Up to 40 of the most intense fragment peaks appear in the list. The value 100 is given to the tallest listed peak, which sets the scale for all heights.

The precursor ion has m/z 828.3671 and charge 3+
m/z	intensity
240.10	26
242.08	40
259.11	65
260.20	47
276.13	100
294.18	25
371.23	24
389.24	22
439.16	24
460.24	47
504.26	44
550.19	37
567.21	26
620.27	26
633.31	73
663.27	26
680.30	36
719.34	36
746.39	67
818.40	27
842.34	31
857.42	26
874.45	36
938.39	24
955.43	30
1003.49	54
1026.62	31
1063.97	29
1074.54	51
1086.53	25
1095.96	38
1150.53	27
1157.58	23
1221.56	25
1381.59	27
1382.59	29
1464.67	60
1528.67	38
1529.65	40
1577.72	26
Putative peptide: FQQDDAHIFC[+57.0215]AM[+15.9949]EQIEDEIK
Conf.: near certain
Elemental formula: C106H159N27O38S2
Monoisotopic mass: 2482.0781 Da
Precursor mass error: +0.6 ppm
Intensity explained: 63%
Cleavages seen: 13 of 19
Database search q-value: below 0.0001
Protein match: Threonine--tRNA ligase 1, cytoplasmic (Tars1, Q9D0R2)
Position in protein: 457-476
Neutral mass: 2482.079 Da
What each peak is:
240.10	26	n/a
242.08	40	n/a
259.11	65	b2-NH3
260.20	47	y2
276.13	100	b2
294.18	25	n/a
371.23	24	y3-H2O
389.24	22	y3
439.16	24	internal DDAH
460.24	47	n/a
504.26	44	y4
550.19	37	n/a
567.21	26	n/a
620.27	26	n/a
633.31	73	y5
663.27	26	n/a
680.30	36	n/a
719.34	36	n/a
746.39	67	y6
818.40	27	n/a
842.34	31	b7
857.42	26	y7-NH3
874.45	36	y7
938.39	24	b8-NH3
955.43	30	b8
1003.49	54	y8
1026.62	31	n/a
1063.97	29	n/a
1074.54	51	n/a
1086.53	25	y9-CH4SO
1095.96	38	y18-NH3^2+
1150.53	27	y9
1157.58	23	n/a
1221.56	25	y10
1381.59	27	y11
1382.59	29	y11 M+1
1464.67	60	y12-CH4SO
1528.67	38	y12
1529.65	40	n/a
1577.72	26	n/a
Likely co-fragmented peptide: EPLYVGVDDDKEVATVDGLEQGYVVC[+57.0215]PSEK [z=4] - y4 460.24, y5 620.27, y6 719.34, y7 818.40

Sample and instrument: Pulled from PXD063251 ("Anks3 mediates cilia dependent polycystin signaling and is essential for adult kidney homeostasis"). The sample material stems from Mus musculus. Conditions of this sample: strain: Pkd1 flox/flox; Pax8rtTA; TetOCre; material: primary kidney cell culture; extract: anti-Anks3 immunoprecipitate, 75 kDa gel band. Protease for the digest: trypsin. These spectra were measured on Q Exactive Plus.